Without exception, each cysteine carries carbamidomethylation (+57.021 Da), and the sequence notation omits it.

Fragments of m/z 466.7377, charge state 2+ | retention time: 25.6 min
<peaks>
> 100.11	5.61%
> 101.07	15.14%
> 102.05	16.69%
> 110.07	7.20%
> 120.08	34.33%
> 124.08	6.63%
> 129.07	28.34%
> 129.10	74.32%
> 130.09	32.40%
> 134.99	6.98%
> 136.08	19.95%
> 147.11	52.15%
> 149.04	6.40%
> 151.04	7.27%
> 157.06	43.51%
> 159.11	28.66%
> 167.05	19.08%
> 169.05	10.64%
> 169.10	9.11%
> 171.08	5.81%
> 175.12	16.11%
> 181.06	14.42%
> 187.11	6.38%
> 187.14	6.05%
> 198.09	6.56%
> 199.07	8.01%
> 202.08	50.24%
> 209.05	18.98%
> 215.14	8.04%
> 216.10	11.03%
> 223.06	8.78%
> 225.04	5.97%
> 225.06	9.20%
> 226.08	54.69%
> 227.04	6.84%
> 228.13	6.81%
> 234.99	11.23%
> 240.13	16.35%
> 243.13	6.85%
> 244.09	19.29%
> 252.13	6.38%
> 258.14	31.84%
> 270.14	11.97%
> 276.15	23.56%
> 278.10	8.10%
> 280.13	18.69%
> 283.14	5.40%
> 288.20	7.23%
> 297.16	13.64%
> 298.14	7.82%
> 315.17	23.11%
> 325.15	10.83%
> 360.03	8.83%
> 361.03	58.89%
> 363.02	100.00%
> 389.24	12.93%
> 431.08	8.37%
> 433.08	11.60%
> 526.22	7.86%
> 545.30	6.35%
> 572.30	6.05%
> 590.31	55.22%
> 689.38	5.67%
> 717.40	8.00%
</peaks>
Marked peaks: y1 147.11, y2 276.15, y3 389.24, y5 590.31, y6 689.38, b1 157.06, b2 244.09, y1-H2O 129.10, y1-NH3 130.09, y2-H2O 258.14, y5-H2O 572.30, b2-H2O 226.08, b3-H2O 325.15, b5-H2O 526.22, a1 129.07, a2 216.10, a3 315.17, imm Q 101.07, imm E 102.05
Leading candidate: [+27.9949]-QSVSNLEK - 80%; or QS[+27.9949]VSNLEK - 5%
The fragments leave the site open.
Protein: Myosin-9 (Myh9, Q8VDD5); Observed mass: 931.461 Da

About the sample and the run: Sample: Mus musculus. Digest: trypsin. Instrument: Q Exactive HF, HCD.